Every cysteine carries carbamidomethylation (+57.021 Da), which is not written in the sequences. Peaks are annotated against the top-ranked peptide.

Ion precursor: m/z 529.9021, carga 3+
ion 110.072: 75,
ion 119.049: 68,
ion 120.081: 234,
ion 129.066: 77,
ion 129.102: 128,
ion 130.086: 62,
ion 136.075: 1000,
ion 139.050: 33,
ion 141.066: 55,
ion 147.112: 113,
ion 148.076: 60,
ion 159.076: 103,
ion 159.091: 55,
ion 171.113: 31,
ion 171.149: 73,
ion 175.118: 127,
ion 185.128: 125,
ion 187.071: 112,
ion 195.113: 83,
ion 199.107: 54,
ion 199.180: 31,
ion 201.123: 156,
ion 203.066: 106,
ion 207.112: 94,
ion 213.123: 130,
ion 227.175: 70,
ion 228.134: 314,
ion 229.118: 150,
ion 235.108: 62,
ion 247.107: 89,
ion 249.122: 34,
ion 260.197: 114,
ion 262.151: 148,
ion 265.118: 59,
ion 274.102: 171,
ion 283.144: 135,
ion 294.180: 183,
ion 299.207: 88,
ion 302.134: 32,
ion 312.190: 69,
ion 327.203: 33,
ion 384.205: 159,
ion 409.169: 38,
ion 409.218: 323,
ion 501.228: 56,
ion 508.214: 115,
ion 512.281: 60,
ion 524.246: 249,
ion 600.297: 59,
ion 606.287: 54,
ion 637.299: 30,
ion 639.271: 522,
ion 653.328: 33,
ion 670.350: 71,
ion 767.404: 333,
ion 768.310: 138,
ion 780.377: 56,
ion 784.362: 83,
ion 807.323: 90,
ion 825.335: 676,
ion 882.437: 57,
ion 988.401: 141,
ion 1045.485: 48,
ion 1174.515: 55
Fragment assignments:
120.081,immonium F
136.075,immonium Y
159.076,internal DA-CO
171.113,internal GL
175.118,y1+
187.071,internal DA
203.066,internal SD
207.112,internal AY-CO
228.134,b3+
235.108,internal AY
262.151,y2+
274.102,internal SDA
299.207,a4+
302.134,internal VSD
327.203,b4+
409.218,y3+
524.246,y4+
600.297,b7+
639.271,y5+
768.310,y6+
807.323,y7-H2O+
825.335,y7+
988.401,y8+
Top candidate: GGLVSDAYGEDDFSR
Estimated confidence: 99%
Other candidates: none in contention
Molecular formula: C67H98N18O27
Calculated monoisotopic mass: 1586.6849 Da
Share of listed intensity explained: 58%
Bonds covered: 10 of 14
From protein: SAP30-binding protein (SAP30BP, Q9UHR5)
Residues: 39-53
Neutral mass: 1586.684 Da
Order not shown by the fragments: G1-L3, S5-A7

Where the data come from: Sample: Homo sapiens. Sample details: strain: K562; treatment: none (nuclear proteome); extract: nuclear extract, FASP digest; method: label-free, SAX fractionation; fraction: SAX pH 3. Digestion: trypsin. Method used for fragmentation: HCD.